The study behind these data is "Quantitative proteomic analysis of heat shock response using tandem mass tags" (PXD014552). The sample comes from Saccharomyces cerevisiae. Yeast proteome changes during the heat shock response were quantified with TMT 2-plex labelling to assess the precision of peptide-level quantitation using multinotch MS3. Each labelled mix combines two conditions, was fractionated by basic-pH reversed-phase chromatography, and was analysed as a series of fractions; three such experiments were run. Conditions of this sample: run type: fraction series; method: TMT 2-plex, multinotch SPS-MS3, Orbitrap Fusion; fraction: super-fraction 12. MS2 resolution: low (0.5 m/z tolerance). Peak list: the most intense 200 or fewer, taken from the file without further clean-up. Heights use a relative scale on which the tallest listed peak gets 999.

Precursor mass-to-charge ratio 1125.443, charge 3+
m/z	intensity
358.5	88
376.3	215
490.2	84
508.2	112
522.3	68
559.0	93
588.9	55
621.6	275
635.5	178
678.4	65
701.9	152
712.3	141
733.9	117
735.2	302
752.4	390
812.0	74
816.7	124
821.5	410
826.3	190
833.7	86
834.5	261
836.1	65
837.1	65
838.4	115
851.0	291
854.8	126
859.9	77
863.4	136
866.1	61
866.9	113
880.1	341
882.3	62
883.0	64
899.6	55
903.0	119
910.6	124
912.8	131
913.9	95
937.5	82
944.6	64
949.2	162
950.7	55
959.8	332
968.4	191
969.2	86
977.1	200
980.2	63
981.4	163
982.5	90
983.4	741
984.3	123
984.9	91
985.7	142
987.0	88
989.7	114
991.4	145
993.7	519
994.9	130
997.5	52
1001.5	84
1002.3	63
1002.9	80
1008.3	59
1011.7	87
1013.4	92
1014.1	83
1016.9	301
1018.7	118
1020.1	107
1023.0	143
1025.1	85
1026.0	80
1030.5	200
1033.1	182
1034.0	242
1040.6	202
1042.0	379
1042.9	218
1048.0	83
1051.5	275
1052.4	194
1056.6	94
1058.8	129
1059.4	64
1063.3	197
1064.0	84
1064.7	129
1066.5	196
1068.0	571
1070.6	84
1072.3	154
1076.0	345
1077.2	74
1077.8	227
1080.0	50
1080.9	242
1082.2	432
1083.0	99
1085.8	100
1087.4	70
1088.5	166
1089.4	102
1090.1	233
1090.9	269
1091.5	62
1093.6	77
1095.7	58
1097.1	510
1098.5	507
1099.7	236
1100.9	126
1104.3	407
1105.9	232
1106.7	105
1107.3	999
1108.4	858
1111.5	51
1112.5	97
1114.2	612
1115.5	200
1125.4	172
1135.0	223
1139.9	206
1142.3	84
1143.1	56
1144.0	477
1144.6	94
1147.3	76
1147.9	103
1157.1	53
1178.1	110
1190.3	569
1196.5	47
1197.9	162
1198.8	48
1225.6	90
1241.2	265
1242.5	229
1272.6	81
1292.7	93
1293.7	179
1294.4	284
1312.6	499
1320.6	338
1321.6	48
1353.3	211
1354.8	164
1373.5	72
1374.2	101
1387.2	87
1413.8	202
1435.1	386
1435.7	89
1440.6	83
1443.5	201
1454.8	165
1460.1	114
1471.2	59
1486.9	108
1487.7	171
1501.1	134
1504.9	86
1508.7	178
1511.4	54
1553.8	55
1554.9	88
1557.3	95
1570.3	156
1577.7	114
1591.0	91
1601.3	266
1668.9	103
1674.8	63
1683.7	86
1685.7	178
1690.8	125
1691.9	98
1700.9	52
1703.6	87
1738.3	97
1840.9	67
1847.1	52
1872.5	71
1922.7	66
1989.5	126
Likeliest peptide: not identified